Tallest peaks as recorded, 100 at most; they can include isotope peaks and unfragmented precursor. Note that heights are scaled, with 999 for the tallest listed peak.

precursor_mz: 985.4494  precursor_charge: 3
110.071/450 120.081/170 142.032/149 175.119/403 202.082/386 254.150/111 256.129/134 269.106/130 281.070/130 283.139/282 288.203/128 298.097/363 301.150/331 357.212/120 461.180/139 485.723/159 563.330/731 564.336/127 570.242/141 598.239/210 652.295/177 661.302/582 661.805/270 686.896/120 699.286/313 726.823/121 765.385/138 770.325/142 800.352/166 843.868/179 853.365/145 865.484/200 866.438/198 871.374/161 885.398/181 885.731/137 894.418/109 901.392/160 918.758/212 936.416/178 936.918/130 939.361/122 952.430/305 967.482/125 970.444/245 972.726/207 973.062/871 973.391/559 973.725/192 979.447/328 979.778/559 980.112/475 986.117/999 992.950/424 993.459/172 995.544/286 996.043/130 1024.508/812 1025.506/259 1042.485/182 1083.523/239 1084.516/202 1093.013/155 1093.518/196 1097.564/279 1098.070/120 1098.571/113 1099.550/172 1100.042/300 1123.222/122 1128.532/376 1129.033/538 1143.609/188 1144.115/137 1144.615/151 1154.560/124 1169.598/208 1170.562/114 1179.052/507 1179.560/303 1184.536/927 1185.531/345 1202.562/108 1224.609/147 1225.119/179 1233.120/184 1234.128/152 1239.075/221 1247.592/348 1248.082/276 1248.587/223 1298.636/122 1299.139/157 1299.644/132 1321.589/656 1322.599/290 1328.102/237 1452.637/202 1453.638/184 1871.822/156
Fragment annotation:
175.119: y1
288.203: y2
563.330: y4
765.385: y6
866.438: y7
967.482: y8
1024.508: y9
1184.536: y10
1321.589: y11
661.302: y11^2
1452.637: y12
726.823: y12^2
800.352: y13^2
843.868: y14^2
1871.822: y16
936.416: y16^2
992.950: y17^2
1042.485: y18^2
1093.013: y19^2
1128.532: y20^2
1179.052: y21^2
1247.592: y22^2
885.398: y23^3
202.082: b2
301.150: b3
461.180: b4
598.239: b5
699.286: b6
770.325: b7
871.374: b8
970.444: b9
485.723: b9^2
1083.523: b10
1154.560: b11
652.295: y11-H2O^2
1239.075: y22-NH3^2
283.139: b3-H2O
853.365: b8-H2O
952.430: b9-H2O
570.242: a5
979.447: parent-H2O^3
269.106: int. MH
298.097: int. C[Carbamidomethyl]H
110.071: Imm-H
120.081: Imm-F
564.336: y4 isotope
661.805: y11^2 isotope
885.731: y23^3 isotope
936.918: y16^2 isotope
979.778: parent-H2O^3 isotope
980.112: parent-H2O^3 2nd isotope
993.459: y17^2 isotope
1025.506: y9 isotope
1093.518: y19^2 isotope
1129.033: y20^2 isotope
1179.560: y21^2 isotope
1185.531: y10 isotope
1322.599: y11 isotope
1453.638: y12 isotope
Likeliest peptide: NSVC[Carbamidomethyl]HTATVIANSFMHC[Carbamidomethyl]GTTSDQFLR
Probability: 99%
Molecular formula: C123H192N38O41S3
Monoisotopic mass: 2953.3269 Da
Bonds covered: 22 of 25
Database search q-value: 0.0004
Protein match: 26S proteasome non-ATPase regulatory subunit 1 (PSMD1, Q99460)
Species: Homo sapiens
Observed mass: 2953.326 Da
Stretches of unproven order: N1-S2, S21-D22, Q23-F24

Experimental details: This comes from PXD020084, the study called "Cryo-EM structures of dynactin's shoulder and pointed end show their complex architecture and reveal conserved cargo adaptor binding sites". Sample source (organism): Homo sapiens. Structural study of the dynactin complex combining cryo-EM with crosslinking mass spectrometry to build models of the shoulder and pointed end. Purified dynactin was crosslinked with BS3, digested, and crosslinked peptides were enriched by strong cation exchange and size exclusion chromatography fractionation before LC-MS/MS; crosslinks support subunit assignment. The sample: run type: fraction series; material: purified dynactin complex from brain; treatment: BS3 crosslinking; dose: 1.5 mM BS3; time: 2 hours crosslinking at 4 °C; extract: peptide size exclusion crosslink enrichment; fraction: SEC fraction 10. Digest: trypsin. The spectra were recorded on Orbitrap Fusion Lumos.